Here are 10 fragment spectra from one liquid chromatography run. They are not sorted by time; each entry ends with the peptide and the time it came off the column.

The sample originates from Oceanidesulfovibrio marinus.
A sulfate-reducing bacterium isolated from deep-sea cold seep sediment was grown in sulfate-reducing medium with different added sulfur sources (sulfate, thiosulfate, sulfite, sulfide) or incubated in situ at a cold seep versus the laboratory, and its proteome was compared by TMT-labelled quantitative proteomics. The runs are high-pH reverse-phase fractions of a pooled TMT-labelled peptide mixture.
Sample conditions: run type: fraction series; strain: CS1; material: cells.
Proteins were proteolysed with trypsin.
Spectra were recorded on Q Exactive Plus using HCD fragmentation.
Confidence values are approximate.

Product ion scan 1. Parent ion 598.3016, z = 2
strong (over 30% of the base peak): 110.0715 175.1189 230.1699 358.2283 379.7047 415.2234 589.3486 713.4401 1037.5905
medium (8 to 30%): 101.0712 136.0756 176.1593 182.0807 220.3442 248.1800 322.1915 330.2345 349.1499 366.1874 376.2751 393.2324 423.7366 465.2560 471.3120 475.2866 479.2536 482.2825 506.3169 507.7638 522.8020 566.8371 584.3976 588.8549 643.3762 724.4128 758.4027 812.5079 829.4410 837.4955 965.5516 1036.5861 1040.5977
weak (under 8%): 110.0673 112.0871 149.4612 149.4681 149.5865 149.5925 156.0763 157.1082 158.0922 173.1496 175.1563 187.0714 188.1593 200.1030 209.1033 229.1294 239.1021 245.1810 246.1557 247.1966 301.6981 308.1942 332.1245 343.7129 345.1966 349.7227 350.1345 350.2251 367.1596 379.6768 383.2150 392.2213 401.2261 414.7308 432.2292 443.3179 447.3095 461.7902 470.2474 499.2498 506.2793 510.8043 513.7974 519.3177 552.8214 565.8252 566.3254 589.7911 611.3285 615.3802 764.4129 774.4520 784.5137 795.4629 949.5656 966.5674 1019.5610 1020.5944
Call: [TMT6plex]-YLHDAQGY (confidence 0.99)
Explained peaks:
  182.0807 y1
  239.1021 y2
  367.1596 y3
  393.2324 b1
  506.3169 b2
  643.3762 b3
  758.4027 b4
  379.7047 b4++
  829.4410 b5
  415.2234 b5++
  479.2536 b6++
  507.7638 b7++
  349.1499 y3-H2O
  350.1345 y3-NH3
  470.2474 b6-H2O++
  499.2498 b7-NH3++
  615.3802 a3
  589.7911 precursor-NH3++
  101.0712 immonium Q
  110.0715 immonium H
  136.0756 immonium Y
  230.1699 whole tag
Eluted at 20.7 min

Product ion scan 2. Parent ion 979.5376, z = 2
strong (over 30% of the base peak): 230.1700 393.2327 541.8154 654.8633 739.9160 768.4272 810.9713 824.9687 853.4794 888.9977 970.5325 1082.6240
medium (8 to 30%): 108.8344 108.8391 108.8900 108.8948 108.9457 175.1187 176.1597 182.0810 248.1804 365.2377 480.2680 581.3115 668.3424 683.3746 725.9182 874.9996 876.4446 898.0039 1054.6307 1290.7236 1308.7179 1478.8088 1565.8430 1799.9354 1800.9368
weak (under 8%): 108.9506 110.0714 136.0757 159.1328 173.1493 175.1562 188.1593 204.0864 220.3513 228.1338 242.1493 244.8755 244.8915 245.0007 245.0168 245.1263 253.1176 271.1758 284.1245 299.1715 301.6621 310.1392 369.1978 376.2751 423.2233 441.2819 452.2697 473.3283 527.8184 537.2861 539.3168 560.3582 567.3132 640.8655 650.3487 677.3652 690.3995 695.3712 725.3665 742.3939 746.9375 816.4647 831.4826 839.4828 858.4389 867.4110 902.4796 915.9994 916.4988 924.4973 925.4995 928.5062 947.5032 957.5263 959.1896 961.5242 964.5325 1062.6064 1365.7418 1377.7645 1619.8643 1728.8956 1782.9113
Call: [TMT6plex]-YSTSGK[TMT6plex]PEGLGLGAY (confidence 0.99)
Explained peaks:
  182.0810 y1
  253.1176 y2
  310.1392 y3
  423.2233 y4
  650.3487 y7
  876.4446 y9
  1290.7236 y11
  1377.7645 y12
  1565.8430 y14
  393.2327 b1
  480.2680 b2
  581.3115 b3
  668.3424 b4
  725.3665 b5
  1082.6240 b6
  1308.7179 b8
  654.8633 b8++
  1365.7418 b9
  683.3746 b9++
  739.9160 b10++
  768.4272 b11++
  824.9687 b12++
  853.4794 b13++
  888.9977 b14++
  858.4389 y9-H2O
  365.2377 a1
  452.2697 a2
  1054.6307 a6
  970.5325 precursor-H2O++
  228.1338 internal GLG
  242.1493 internal LGA
  284.1245 internal PEG
  299.1715 internal GLGA
  567.3132 internal PEGLGL
  136.0757 immonium Y
  230.1700 whole tag
Eluted at 38.6 min

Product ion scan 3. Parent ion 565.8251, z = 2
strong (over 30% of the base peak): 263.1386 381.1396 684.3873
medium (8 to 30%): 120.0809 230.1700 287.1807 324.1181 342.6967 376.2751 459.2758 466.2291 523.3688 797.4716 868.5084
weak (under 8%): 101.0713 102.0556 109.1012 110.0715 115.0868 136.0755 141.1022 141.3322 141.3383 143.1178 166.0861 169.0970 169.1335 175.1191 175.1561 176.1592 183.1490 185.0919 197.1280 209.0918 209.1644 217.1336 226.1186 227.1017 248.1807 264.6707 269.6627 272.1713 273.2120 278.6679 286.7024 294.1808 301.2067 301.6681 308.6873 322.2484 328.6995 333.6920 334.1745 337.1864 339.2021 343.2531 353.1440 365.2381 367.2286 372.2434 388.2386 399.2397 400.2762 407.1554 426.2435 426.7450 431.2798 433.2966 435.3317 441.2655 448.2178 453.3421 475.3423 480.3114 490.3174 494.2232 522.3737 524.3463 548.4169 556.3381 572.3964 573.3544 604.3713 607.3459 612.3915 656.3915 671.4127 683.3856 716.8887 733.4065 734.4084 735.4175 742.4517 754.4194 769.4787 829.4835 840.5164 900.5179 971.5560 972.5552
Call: [TMT6plex]-AASPQLAPF (confidence 0.99)
Explained peaks:
  166.0861 y1
  263.1386 y2
  334.1745 y3
  301.2067 b1
  372.2434 b2
  459.2758 b3
  684.3873 b5
  797.4716 b6
  868.5084 b7
  441.2655 b3-H2O
  273.2120 a1
  431.2798 a3
  656.3915 a5
  769.4787 a6
  840.5164 a7
  141.1022 internal AP-CO
  169.0970 internal AP
  185.0919 internal SP
  226.1186 internal PQ
  339.2021 internal PQL
  101.0713 immonium Q
  120.0809 immonium F
  230.1700 whole tag
Eluted at 43.3 min

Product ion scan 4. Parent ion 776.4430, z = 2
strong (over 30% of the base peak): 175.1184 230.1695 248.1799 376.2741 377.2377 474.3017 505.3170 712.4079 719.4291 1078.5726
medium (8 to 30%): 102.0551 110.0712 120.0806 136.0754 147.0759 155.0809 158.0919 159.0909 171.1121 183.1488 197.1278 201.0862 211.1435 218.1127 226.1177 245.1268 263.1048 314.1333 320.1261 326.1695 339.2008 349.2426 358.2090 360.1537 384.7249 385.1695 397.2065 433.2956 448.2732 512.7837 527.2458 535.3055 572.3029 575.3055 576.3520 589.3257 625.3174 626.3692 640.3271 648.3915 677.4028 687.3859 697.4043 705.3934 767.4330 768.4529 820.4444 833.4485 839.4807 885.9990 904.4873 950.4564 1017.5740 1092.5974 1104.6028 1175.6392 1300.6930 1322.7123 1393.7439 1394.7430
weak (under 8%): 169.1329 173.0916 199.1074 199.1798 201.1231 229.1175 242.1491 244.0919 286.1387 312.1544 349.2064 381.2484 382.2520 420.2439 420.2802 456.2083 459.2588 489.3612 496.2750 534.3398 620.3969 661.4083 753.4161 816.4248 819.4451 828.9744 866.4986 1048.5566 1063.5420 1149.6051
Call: [TMT6plex]-FASLAPFDVLSR (confidence 0.99)
Explained peaks:
  175.1184 y1
  474.3017 y4
  589.3257 y5
  833.4485 y7
  904.4873 y8
  1017.5740 y9
  1104.6028 y10
  1175.6392 y11
  377.2377 b1
  448.2732 b2
  535.3055 b3
  648.3915 b4
  719.4291 b5
  1078.5726 b8
  158.0919 y1-NH3
  245.1268 y2-NH3
  358.2090 y3-NH3
  572.3029 y5-NH3
  816.4248 y7-NH3
  349.2426 a1
  420.2802 a2
  620.3969 a4
  767.4330 precursor-H2O++
  360.1537 internal PFD
  120.0806 immonium F
  230.1695 whole tag
Eluted at 56.1 min

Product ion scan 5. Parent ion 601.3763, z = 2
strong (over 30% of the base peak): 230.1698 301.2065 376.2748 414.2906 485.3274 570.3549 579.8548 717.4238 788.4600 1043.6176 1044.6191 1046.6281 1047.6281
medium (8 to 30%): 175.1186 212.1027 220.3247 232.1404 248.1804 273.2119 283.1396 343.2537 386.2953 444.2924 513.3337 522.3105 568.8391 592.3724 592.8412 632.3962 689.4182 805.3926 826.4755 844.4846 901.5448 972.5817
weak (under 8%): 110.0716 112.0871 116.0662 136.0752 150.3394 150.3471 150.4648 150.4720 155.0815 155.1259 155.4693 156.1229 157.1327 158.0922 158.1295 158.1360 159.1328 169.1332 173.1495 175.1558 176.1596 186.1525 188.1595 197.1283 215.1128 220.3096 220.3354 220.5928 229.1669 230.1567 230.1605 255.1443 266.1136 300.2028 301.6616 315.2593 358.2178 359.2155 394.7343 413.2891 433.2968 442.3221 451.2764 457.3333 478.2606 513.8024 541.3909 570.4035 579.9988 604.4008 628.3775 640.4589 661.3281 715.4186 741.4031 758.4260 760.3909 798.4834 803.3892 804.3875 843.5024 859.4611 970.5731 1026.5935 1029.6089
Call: [TMT6plex]-ALAFGHK[TMT6plex] (confidence 0.99)
Explained peaks:
  376.2748 y1
  513.3337 y2
  570.3549 y3
  717.4238 y4
  359.2155 y4++
  788.4600 y5
  394.7343 y5++
  901.5448 y6
  451.2764 y6++
  301.2065 b1
  414.2906 b2
  485.3274 b3
  632.3962 b4
  689.4182 b5
  826.4755 b6
  273.2119 a1
  386.2953 a2
  457.3333 a3
  604.4008 a4
  798.4834 a6
  592.3724 precursor-H2O++
  110.0716 immonium H
  230.1698 whole tag
Eluted at 25.5 min

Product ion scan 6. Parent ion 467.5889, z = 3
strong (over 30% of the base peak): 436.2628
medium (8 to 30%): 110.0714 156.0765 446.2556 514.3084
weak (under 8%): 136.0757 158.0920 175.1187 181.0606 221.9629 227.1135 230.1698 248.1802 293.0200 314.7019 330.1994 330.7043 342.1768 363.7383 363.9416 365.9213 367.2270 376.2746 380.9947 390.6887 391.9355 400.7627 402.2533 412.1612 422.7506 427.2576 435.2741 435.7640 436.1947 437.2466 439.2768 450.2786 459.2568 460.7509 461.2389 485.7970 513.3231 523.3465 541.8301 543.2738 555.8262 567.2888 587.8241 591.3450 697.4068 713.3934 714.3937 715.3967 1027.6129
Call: [TMT6plex]-RLETVAAGM[Oxidation]AH (confidence 0.99)
Explained peaks:
  156.0765 y1
  227.1135 y2
  314.7019 b3++
  450.2786 b6++
  485.7970 b7++
  1027.6129 b8
  514.3084 b8++
  587.8241 b9++
  446.2556 precursor-CH4SO+++
  110.0714 immonium H
  230.1698 whole tag
Eluted at 14.4 min

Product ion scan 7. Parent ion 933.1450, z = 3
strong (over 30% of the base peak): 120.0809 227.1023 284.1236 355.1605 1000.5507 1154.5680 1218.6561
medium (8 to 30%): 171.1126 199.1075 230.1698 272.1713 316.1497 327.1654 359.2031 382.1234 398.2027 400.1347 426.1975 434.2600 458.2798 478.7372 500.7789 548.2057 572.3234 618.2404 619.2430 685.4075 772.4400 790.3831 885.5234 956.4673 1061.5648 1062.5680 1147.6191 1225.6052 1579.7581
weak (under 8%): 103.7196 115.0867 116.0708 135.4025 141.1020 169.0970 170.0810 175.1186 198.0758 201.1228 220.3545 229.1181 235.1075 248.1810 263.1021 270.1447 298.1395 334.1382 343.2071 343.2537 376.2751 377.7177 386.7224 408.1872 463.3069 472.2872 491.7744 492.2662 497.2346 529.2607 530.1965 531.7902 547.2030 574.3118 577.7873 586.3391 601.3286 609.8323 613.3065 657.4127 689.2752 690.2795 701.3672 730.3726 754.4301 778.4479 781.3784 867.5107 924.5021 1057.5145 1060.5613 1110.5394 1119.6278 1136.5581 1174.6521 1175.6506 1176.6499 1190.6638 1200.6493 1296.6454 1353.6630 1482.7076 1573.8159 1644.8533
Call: [TMT6plex]-LN[Deamidated]NISLDFAPEGAAPTPEEELSPR (confidence 0.95)
Explained peaks:
  175.1186 y1
  272.1713 y2
  359.2031 y3
  472.2872 y4
  601.3286 y5
  730.3726 y6
  956.4673 y8
  478.7372 y8++
  1057.5145 y9
  529.2607 y9++
  1154.5680 y10
  577.7873 y10++
  1225.6052 y11
  613.3065 y11++
  1296.6454 y12
  1353.6630 y13
  1482.7076 y14
  1579.7581 y15
  790.3831 y15++
  343.2537 b1
  458.2798 b2
  572.3234 b3
  685.4075 b4
  772.4400 b5
  885.5234 b6
  1000.5507 b7
  1147.6191 b8
  1218.6561 b9
  1136.5581 y10-H2O
  781.3784 y15-H2O++
  754.4301 b5-H2O
  867.5107 b6-H2O
  1200.6493 b9-H2O
  657.4127 a4
  1119.6278 a8
  1190.6638 a9
  141.1020 internal AP-CO
  169.0970 internal AP
  171.1126 internal PT-CO
  199.1075 internal PT
  201.1228 internal IS
  227.1023 internal PE
  229.1181 internal LD
  235.1075 internal DF-CO
  263.1021 internal DF
  270.1447 internal APT
  284.1236 internal PEG
  298.1395 internal APE
  316.1497 internal SLD
  334.1382 internal DFA
  355.1605 internal APEG
  426.1975 internal PEGAA
  120.0809 immonium F
  230.1698 whole tag
Eluted at 51.8 min

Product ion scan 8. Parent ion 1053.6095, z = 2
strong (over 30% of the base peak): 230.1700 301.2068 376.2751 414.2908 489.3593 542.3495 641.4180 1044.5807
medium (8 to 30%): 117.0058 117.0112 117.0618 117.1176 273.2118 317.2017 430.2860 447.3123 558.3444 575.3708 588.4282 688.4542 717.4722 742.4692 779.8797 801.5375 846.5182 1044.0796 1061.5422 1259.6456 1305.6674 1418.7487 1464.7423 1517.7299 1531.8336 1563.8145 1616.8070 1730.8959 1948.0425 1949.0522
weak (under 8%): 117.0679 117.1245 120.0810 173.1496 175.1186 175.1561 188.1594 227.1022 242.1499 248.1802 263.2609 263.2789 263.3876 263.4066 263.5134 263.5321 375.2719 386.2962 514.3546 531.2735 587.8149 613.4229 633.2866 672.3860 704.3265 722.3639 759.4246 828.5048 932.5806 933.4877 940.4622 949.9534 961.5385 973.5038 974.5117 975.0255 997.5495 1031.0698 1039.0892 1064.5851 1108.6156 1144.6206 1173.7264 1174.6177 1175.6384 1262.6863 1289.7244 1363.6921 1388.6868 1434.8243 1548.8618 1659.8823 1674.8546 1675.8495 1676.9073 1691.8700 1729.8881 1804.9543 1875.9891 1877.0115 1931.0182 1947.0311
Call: [TMT6plex]-SLQNSSSGALMLIQAK[TMT6plex] (confidence 0.99)
Explained peaks:
  376.2751 y1
  447.3123 y2
  575.3708 y3
  688.4542 y4
  801.5375 y5
  932.5806 y6
  1173.7264 y9
  1434.8243 y12
  1548.8618 y13
  1676.9073 y14
  317.2017 b1
  430.2860 b2
  558.3444 b3
  672.3860 b4
  759.4246 b5
  933.4877 b7
  1061.5422 b9
  1174.6177 b10
  1305.6674 b11
  1418.7487 b12
  1531.8336 b13
  1659.8823 b14
  242.1499 internal GAL
  230.1700 whole tag
Eluted at 46.0 min

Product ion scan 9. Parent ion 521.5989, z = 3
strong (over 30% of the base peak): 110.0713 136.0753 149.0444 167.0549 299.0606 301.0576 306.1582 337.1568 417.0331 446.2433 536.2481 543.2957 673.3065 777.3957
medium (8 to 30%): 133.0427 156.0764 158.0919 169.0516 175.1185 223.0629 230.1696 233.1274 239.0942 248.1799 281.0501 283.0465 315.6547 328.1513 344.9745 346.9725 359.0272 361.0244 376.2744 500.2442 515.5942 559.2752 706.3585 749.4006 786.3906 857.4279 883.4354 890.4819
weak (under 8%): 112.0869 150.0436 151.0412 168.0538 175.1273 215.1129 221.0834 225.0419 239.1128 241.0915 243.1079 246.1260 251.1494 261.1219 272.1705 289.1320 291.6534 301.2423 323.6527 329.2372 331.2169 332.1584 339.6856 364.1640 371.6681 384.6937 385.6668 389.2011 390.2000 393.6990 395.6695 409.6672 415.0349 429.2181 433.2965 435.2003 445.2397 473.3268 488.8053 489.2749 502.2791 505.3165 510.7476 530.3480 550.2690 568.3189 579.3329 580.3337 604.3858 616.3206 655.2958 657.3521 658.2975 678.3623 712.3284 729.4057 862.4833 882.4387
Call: [TMT6plex]-TDPYALHTEMR (confidence 0.99)
Explained peaks:
  175.1185 y1
  306.1582 y2
  435.2003 y3
  536.2481 y4
  673.3065 y5
  337.1568 y5++
  786.3906 y6
  393.6990 y6++
  857.4279 y7
  429.2181 y7++
  510.7476 y8++
  559.2752 y9++
  331.2169 b1
  446.2433 b2
  543.2957 b3
  706.3585 b4
  777.3957 b5
  890.4819 b6
  158.0919 y1-NH3
  289.1320 y2-NH3
  655.2958 y5-H2O
  328.1513 y5-H2O++
  384.6937 y6-H2O++
  550.2690 y9-H2O++
  678.3623 a4
  749.4006 a5
  862.4833 a6
  515.5942 precursor-H2O+++
  233.1274 internal PY-CO
  239.1128 internal HT
  251.1494 internal LH
  261.1219 internal PY
  332.1584 internal PYA
  445.2397 internal PYAL
  110.0713 immonium H
  112.0869 immonium R-NH3
  136.0753 immonium Y
  230.1696 whole tag
Eluted at 21.5 min

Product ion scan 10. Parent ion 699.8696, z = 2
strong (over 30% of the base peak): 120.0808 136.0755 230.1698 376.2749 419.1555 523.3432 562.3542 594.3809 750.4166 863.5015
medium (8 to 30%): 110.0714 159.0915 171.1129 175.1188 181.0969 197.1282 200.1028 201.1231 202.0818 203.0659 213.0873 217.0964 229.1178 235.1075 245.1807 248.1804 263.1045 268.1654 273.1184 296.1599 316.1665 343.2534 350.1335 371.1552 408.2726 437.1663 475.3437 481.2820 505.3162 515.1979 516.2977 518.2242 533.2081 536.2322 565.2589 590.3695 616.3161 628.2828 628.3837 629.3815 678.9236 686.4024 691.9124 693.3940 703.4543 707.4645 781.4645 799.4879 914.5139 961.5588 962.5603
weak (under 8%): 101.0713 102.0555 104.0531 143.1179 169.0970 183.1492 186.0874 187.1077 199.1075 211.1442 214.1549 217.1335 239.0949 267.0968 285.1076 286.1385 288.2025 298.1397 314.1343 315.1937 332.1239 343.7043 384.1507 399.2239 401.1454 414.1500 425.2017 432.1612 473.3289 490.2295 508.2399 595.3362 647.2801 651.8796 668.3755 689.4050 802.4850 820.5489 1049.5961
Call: SDFSVIGMWK[TMT6plex] (confidence 0.99)
Explained peaks:
  376.2749 y1
  562.3542 y2
  693.3940 y3
  750.4166 y4
  863.5015 y5
  962.5603 y6
  1049.5961 y7
  203.0659 b2
  350.1335 b3
  437.1663 b4
  536.2322 b5
  516.2977 y7-H2O++
  332.1239 b3-H2O
  419.1555 b4-H2O
  518.2242 b5-H2O
  508.2399 a5
  104.0531 immonium M
  120.0808 immonium F
  159.0915 immonium W
  230.1698 whole tag
Eluted at 49.4 min